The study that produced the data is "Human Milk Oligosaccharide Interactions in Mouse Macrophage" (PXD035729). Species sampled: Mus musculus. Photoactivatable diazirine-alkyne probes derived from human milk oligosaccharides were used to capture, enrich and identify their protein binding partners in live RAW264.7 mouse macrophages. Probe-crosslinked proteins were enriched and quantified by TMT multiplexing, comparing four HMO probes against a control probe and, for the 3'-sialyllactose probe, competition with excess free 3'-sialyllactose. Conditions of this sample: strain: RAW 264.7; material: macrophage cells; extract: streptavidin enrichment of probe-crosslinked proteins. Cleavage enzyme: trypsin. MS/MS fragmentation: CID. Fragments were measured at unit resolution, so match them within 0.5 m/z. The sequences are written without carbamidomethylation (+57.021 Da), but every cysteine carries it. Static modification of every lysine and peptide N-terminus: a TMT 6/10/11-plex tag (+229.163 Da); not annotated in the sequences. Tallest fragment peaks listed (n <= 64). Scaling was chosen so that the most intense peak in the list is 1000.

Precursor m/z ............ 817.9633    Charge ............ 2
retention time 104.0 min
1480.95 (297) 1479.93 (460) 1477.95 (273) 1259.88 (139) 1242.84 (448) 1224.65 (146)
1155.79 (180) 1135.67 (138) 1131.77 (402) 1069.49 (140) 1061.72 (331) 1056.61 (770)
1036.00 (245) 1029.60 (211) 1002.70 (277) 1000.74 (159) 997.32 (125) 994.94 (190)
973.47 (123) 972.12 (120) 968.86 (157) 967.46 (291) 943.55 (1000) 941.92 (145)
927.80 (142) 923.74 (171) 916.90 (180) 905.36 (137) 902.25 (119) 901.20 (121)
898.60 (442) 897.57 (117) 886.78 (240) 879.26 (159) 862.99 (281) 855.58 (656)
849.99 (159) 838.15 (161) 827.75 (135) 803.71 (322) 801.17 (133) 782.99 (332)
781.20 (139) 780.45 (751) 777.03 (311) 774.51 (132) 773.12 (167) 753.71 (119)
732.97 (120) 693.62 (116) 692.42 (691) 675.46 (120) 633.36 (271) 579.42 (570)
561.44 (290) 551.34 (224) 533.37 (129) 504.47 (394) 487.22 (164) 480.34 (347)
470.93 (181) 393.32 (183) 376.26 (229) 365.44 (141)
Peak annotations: y1 +K (376.26) | y2 +Q (504.47) | y3 +E (633.36) | y4 +F (780.45) | y5 +Y (943.55) | y6 +L (1056.61) | y7 +V (1155.79) | y8 +S (1242.84) | b1 +Y (393.32) | b2 +S (480.34) | b3 +V (579.42) | b4 +L (692.42) | b5 +Y (855.58) | b6 +F (1002.70) | b7 +E (1131.77) | b8 +Q (1259.88) | b3-H2O (561.44) | a1 (365.44) | a3 (551.34)
Possible identities: {"YSVLYFEQK": "99%"}
Calculated mass: 1633.9121 Da
Share of listed intensity explained: 48%